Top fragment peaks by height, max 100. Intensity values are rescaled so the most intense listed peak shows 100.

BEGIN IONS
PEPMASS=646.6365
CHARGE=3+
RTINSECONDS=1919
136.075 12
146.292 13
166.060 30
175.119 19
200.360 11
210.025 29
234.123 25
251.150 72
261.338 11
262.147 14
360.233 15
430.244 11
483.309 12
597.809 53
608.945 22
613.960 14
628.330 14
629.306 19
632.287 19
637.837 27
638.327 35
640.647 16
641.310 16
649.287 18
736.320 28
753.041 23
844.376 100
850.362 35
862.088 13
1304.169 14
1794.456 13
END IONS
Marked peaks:
mz,ion
844.376,y17²⁺
251.150,b2
850.362,y9
736.320,y8
175.119,y1
649.287,y7
262.147,y2
136.075,Imm-Y
Plausible peptides:
1. LHSYSSPSTKNSSGGGESR 90%
Elemental formula: C78H124N26O32; Calculated monoisotopic mass: 1936.8875 Da; Intensity explained: 40%; Backbone bonds with an ion: 6 of 18; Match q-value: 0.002; Order not shown by the fragments: L1-H2, S3-K10, S13-E17

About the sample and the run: The study covers Homo sapiens and Mus musculus. For digestion, trypsin was used. The instrument used was Q Exactive.